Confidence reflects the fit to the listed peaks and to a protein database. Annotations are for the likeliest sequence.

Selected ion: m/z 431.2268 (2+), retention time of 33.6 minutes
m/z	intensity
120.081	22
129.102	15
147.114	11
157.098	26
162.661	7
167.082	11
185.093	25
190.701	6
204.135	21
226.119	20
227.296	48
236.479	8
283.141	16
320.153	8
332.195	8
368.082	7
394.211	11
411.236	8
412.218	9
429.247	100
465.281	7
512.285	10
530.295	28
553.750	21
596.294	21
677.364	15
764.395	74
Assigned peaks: 147.114 is y1 +K; 204.135 is y2 +G; 332.195 is y3 +Q; 429.247 is y4 +P; 530.295 is y5 +T; 677.364 is y6 +F; 764.395 is y7 +S; 185.093 is b2 +PS; 129.102 is y1-H2O; 411.236 is y4-H2O; 412.218 is y4-NH3; 512.285 is y5-H2O; 167.082 is b2-H2O; 157.098 is a2; 226.119 is int. PQ; 283.141 is int. PQG; 120.081 is immonium F
Interpretation: PSFTPQGK
Chance of being right: 99%
Monoisotopic mass: 860.4392 Da | Matched intensity: 75% | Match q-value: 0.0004 | Order not shown by the fragments: none

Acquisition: The sample was sourced from Arabidopsis thaliana. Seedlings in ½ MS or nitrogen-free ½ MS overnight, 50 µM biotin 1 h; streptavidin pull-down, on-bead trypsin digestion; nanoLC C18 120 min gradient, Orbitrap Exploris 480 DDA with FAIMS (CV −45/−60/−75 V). Sample details: strain: Col-0; material: seedlings, 7-day-old; extract: streptavidin pull-down of biotinylated proteins, on-bead trypsin digest. The digestion used trypsin. The measurements used Orbitrap Exploris 480 as the mass spectrometer and HCD for fragmentation.